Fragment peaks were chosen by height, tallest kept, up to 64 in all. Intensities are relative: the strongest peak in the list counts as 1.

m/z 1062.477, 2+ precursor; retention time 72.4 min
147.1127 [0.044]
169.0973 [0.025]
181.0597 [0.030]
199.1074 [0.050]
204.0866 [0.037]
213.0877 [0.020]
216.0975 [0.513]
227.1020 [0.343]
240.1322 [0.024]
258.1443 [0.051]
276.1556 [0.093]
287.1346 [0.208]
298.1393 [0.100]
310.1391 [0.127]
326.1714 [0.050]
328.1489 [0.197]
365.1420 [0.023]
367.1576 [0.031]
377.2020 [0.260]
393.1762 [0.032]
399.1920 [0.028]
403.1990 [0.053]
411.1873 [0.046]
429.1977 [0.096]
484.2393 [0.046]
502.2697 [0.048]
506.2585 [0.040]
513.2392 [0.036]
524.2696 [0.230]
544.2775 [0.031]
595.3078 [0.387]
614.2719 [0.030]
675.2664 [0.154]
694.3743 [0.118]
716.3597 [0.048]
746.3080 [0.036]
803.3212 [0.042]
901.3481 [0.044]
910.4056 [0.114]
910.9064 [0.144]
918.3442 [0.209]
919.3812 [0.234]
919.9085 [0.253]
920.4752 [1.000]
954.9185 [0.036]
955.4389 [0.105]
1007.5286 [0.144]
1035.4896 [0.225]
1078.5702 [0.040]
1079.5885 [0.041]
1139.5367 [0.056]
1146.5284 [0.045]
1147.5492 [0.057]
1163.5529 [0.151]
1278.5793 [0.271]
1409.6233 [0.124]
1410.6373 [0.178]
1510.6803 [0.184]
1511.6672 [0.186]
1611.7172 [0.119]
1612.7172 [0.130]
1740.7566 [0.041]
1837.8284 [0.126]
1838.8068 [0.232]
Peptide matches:
1. SQAPETTMDQDPEVAFTEK | secure, 99%
PTMs: none | Molecular formula: C89H138N22O36S | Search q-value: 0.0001 | Protein: Ribosomal RNA processing 12 (Rrp12, M0R3M8) | Species: Rattus norvegicus | Measured neutral mass: 2122.939 Da | Order taken from the database: S1-Q2, P12-E13
Peak labels: 147.1127 y1; 276.1556 y2; 377.2020 y3; 524.2696 y4; 595.3078 y5; 694.3743 y6; 920.4752 y8; 1035.4896 y9; 1163.5529 y10; 1278.5793 y11; 1409.6233 y12; 1510.6803 y13; 1611.7172 y14; 1740.7566 y15; 1837.8284 y16; 954.9185 y17²⁺; 216.0975 b2; 287.1346 b3; 614.2719 b6; 258.1443 y2-H2O; 506.2585 y4-H2O; 1146.5284 y10-NH3; 910.4056 y16-H2O²⁺; 910.9064 y16-NH3²⁺; 367.1576 b4-NH3; 169.0973 internal AP; 199.1074 internal PE-CO; 213.0877 internal DP; 227.1020 internal PE; 298.1393 internal APE; 310.1391 internal PET-H2O; 326.1714 internal PEV; 328.1489 internal PET; 429.1977 internal PETT; 544.2775 internal PEVAF; 675.2664 internal PETTMD; 1410.6373 y12+i; 1612.7172 y14+i

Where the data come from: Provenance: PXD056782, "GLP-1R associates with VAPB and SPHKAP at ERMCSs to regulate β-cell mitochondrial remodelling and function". The specimen is from Rattus norvegicus. Conditions of this sample: material: beta cell line (insulinoma cells); extract: anti-FLAG co-immunoprecipitate, on-bead tryptic digest. Proteins were proteolysed with trypsin. The spectra come from Q Exactive, and fragmentation was by HCD.